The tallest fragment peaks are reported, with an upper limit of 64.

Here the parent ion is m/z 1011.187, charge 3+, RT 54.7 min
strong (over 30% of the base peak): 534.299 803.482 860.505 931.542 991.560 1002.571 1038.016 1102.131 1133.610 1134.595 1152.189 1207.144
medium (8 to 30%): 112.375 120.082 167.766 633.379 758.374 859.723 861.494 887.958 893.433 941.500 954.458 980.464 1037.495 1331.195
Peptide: KTSFQAM(ox)PFPVFMQELMAAGGLVPYVR - uncertain; alternatively KTSFQAMPFPVFM(ox)QELMAAGGLVPYVR - uncertain
Fragment annotation (best match):
imm(F)	120.08
y4	534.30
y5	633.38
y7	803.48
y8	860.51
b15^2+	893.43
y9	931.54
y10	1002.57
b9-17	1037.50
y11	1133.61

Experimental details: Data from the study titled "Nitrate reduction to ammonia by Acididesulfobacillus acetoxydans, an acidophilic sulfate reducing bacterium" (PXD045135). Organism of origin: Acididesulfobacillus acetoxydans. Recorded for this sample: strain: DSM 29876; material: cells; medium: anoxic basal medium with glycerol and yeast extract; time: mid-exponential phase; treatment: sulfate as electron acceptor (20 mM sulfate). Proteins were digested with trypsin. MS instrument: Orbitrap Exploris 480 | fragmentation: HCD.